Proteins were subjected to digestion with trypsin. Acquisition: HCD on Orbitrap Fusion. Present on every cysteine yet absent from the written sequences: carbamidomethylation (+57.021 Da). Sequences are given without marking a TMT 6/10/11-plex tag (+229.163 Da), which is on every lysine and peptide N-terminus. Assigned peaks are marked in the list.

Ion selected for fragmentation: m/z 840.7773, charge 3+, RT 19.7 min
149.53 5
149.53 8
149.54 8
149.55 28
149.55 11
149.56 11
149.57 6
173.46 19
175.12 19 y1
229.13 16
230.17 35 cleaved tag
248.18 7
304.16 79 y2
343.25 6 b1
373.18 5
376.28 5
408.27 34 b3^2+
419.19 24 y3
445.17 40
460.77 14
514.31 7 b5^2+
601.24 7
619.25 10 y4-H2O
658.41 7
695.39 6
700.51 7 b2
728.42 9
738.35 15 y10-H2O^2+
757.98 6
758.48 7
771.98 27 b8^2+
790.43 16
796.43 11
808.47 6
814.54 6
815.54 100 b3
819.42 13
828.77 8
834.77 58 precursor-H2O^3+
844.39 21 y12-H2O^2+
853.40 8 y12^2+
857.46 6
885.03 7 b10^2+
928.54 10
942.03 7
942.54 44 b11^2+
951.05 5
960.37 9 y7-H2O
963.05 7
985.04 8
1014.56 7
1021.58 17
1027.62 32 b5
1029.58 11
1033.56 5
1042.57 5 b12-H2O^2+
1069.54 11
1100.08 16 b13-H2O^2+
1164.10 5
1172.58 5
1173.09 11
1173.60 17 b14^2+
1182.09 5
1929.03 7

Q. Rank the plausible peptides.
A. IKDPDASKPEDW(diox)DER (high)

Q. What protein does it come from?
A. Calreticulin (CALR, P27797), residues 208 to 222.

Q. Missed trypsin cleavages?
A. 1, namely after K2.